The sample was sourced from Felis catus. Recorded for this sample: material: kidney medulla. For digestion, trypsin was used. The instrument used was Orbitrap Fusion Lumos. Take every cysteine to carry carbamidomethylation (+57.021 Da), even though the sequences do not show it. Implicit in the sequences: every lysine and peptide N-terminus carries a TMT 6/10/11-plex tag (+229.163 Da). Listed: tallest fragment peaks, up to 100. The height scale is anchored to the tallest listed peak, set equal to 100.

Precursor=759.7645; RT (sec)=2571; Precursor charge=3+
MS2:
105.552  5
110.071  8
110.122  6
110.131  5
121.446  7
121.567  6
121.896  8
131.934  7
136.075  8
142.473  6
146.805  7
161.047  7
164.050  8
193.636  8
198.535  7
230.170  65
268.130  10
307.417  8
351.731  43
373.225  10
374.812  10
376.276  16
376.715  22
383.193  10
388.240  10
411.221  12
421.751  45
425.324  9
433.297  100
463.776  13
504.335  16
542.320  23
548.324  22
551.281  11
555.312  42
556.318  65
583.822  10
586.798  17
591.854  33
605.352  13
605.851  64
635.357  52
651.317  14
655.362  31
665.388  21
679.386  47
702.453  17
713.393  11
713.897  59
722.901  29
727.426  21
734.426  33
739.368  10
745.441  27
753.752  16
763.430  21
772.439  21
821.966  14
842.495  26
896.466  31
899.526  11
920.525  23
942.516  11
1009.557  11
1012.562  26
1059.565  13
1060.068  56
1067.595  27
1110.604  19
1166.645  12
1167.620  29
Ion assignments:
* 110.07 = imm H
* 230.17 = cleaved tag
* 351.73 = b2++
* 376.28 = y1
* 433.30 = y2
* 463.78 = b4++
* 548.32 = y3
* 556.32 = b6++
* 605.85 = b7++
* 635.36 = y4
* 679.39 = b8++
* 702.45 = b2
* 713.90 = b9-H2O++
* 722.90 = b9++
* 734.43 = y5
* 763.43 = b10-H2O++
* 772.44 = b10++
* 821.97 = b11++
* 920.53 = y7
* 1067.60 = y8
Top hit: KDHSGQVFSVVSN[Deamidated]GK - near certain, 99%
PTMs: deamidation on N13
Precursor error: -0.7 ppm
Share of listed intensity explained: 48%
Bonds covered: 11 of 14
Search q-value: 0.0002
Protein: Thrombospondin 1 (THBS1, A0ABI7YQD1)
Residues: 110-124
Taxon: Felis catus
Residues the ladder does not order: K1-D2, H3-S4, G5-Q6